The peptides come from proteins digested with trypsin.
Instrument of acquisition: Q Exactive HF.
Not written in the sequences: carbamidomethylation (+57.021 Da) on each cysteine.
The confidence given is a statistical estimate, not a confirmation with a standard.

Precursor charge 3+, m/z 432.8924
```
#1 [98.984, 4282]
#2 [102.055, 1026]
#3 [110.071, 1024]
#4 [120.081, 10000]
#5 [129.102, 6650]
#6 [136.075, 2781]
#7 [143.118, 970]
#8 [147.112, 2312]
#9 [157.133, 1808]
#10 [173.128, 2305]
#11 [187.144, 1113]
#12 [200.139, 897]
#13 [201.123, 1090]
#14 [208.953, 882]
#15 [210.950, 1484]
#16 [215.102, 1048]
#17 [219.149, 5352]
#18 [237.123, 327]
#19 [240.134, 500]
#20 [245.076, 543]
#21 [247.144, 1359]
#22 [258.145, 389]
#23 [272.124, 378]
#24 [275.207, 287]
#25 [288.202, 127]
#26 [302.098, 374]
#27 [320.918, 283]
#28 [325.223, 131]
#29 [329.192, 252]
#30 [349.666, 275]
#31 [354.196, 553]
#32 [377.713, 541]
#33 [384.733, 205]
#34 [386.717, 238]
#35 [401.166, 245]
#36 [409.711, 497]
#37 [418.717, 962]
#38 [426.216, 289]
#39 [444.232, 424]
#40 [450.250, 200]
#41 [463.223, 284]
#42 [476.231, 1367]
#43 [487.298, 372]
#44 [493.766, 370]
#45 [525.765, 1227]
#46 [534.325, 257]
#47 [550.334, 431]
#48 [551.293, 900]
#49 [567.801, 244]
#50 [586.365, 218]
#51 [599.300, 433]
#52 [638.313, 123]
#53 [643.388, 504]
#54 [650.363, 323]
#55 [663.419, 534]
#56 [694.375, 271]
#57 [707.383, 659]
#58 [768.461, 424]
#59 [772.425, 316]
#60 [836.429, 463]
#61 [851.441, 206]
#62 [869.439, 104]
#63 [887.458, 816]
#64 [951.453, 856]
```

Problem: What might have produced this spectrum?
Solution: VFVDEGVTM[+15.9949]KR 0.99

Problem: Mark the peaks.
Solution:
y3	450.250
y4	551.293
y5	650.363
y6	707.383
y6++	354.196
y7	836.429
y7++	418.717
y8	951.453
y8++	476.231
y9++	525.765
y10++	599.300
b2	247.144
y4-CH4SO	487.298
y5-CH4SO	586.365
y6-CH4SO	643.388
y7-CH4SO	772.425
y7-CH4SO++	386.717
y7-H2O++	409.711
y8-CH4SO	887.458
y8-CH4SO++	444.232
y9-CH4SO++	493.766
a2	219.149
GVT-H2O internal	240.134
GVT internal	258.145
DEG internal	302.098
VDEG internal	401.166
Imm-E	102.055
Imm-F	120.081

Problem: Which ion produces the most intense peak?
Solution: mz=120.081; ion=Imm-F; description=the immonium ion of phenylalanine